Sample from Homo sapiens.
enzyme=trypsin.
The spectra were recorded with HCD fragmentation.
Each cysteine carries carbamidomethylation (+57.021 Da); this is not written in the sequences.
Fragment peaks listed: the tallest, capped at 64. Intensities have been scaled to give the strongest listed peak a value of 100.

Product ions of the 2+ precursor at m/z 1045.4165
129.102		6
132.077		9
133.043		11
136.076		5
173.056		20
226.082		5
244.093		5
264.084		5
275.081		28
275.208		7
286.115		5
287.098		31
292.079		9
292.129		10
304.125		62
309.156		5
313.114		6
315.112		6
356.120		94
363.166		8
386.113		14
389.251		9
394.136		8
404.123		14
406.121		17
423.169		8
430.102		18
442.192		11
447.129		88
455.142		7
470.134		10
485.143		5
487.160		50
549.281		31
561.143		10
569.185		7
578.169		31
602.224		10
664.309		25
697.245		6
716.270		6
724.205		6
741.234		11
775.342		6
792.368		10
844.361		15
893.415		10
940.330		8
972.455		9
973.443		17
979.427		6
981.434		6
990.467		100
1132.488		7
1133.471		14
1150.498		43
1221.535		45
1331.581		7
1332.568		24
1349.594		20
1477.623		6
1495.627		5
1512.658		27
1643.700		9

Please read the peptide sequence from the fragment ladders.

For the precursor at m/z 1045.4165 in charge state 2+, the neutral mass is 2088.818 Da.

y ladder from the C-terminus, baseline water + proton = 19.018:
y2 275.208: +256.190 = a gap consistent with K + K
y3 389.251: +114.043 = N
y4 549.281: +160.030 = C(+57.02)
y5 664.309: +115.028 = D
y6 792.368: +128.059 = Q
y7 893.415: +101.047 = T
y8 990.467: +97.052 = P
y9 1150.498: +160.031 = C(+57.02)
y10 1221.535: +71.037 = A
y11 1349.594: +128.059 = Q
y12 1512.658: +163.064 = Y
y13 1643.700: +131.042 = M
From the end of the y ladder to the whole peptide (MH+): 446.13 = an unread stretch

For the b series, read from the N-terminus and start from a proton (1.007):
b? 173.056: +172.049 = perhaps D + G (order unknown)
b? 287.098: +114.042 = N
b? 447.129: +160.031 = C(+57.02)
b? 578.169: +131.040 = M
b? 741.234: +163.065 = Y
b? 940.330: +199.096 = perhaps A + Q (order unknown)

So far the sequence reads (172.049 Da)NCMYQACPTQDCN(256.190 Da), with masses in place of the unread parts.

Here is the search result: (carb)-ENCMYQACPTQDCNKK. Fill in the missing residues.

172.049 = (carb)-E (calculated 172.048)
256.190 = KK (calculated 256.190)
Calculated mass 2088.812 Da; observed 2088.818 Da.

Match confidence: 0.99
Interpreted peaks: 990.467 = y8, 447.129 = b3, 1221.535 = y10, 1150.498 = y9, 578.169 = b4, 549.281 = y4, 287.098 = b2, 275.081 = int. NC, 1512.658 = y12, 664.309 = y5, 1332.568 = y11-17, 1349.594 = y11, 173.056 = b1, 430.102 = b3-17, 973.443 = y8-17, 406.121 = int. NCM, 1133.471 = y9-17, 404.123 = int. QDC, 442.192 = int. PTQD, 741.234 = b5, 133.043 = imm(C(cam)), 561.143 = b4-17, 602.224 = int. PTQDC, 292.129 = int. YQ, 893.415 = y7, 792.368 = y6, 972.455 = y8-18, 389.251 = y3, 292.079 = int. CM, 1643.700 = y13, 363.166 = int. YQA, 940.330 = b7, 423.169 = int. MYQ, 275.208 = y2, 1132.488 = y9-18, 569.185 = int. NCMY, 455.142 = int. CMY, 1331.581 = y11-18, 129.102 = y1-18, 716.270 = int. PTQDCN, 775.342 = y6-17, 724.205 = b5-17, 244.093 = int. QD, 264.084 = int. CM-28, 1495.627 = y12-17, 136.076 = imm(Y)